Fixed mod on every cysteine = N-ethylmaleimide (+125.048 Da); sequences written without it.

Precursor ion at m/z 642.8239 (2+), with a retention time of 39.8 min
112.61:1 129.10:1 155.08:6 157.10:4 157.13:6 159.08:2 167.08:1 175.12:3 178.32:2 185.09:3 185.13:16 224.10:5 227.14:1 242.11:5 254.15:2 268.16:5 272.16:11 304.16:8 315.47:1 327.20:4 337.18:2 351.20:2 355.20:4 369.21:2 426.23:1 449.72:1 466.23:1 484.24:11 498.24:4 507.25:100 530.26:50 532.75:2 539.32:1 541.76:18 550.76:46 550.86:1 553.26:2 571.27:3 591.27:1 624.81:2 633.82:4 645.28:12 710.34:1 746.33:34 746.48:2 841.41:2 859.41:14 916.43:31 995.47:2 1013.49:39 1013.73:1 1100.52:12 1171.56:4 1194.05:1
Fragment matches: y1 +R at 175.12, y2 +E at 304.16, y4 +PE at 530.26, y5 +D at 645.28, y6 +T at 746.33, y7 +L at 859.41, y8 +G at 916.43, y9 +P at 1013.49, y9^2 at 507.25, y10 +S at 1100.52, y10^2 at 550.76, y11 +A at 1171.56, b2 +LA at 185.13, b3 +S at 272.16, b4 +P at 369.21, b5 +G at 426.23, b6 +L at 539.32, y8-H2O^2 at 449.72, y9-H2O at 995.47, y9-H2O^2 at 498.24, y10-H2O^2 at 541.76, b3-H2O at 254.15, b4-H2O at 351.20, a2 at 157.13, precursor-H2O^2 at 633.82, int(PG) at 155.08, int(SP-CO) at 157.10, int(AS) at 159.08, int(SP-H2O) at 167.08, int(SP) at 185.09, int(SPG-H2O) at 224.10, int(SPG) at 242.11, int(PGL) at 268.16, int(SPGL) at 355.20, int(PGLTD) at 484.24
First choice: LASPGLTDPEER 99%
Formula: C54H89N15O21; Theoretical neutral mass: 1283.6357 Da; Precursor mass error: -1.9 ppm; Share of listed intensity explained: 93%; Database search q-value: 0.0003; Residues the ladder does not order: P9-E10

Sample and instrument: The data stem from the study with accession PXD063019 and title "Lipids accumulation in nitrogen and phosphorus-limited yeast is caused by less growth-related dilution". The study's record names Yarrowia lipolytica and Rhodotorula toruloides. Sample details: strain: IFO0880; material: cells; method: label-free data-dependent acquisition, Orbitrap Fusion Lumos. Proteins were proteolysed with trypsin. Fragmentation | HCD.